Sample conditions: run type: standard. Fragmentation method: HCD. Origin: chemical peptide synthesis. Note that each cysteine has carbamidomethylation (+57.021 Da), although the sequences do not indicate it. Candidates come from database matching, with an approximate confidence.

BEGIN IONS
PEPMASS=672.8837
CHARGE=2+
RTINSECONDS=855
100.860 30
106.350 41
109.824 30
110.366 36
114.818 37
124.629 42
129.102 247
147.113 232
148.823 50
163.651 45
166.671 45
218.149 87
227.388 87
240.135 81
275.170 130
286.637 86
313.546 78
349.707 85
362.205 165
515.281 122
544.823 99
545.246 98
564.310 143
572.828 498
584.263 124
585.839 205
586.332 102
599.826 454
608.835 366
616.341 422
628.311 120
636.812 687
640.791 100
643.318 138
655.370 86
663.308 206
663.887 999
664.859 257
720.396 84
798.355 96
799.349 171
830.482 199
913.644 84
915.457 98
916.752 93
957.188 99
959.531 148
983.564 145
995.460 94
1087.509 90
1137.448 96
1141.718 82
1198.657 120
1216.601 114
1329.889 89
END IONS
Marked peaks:
- y1, 147.113
- y2, 218.149
- y3, 275.170
- y4, 362.205
- y8, 830.482
- y9, 959.531
- y11++, 572.828
- y12++, 616.341
- b5, 515.281
- b9, 983.564
- b11++, 564.310
- b12, 1198.657
- b12++, 599.826
- y1-H2O, 129.102
- b3-H2O, 240.135
- p-H2O++, 663.887
Putative peptide: ISGKEARQLSGAK - secure, 99%
Mods: none
Measured neutral mass: 1343.753 Da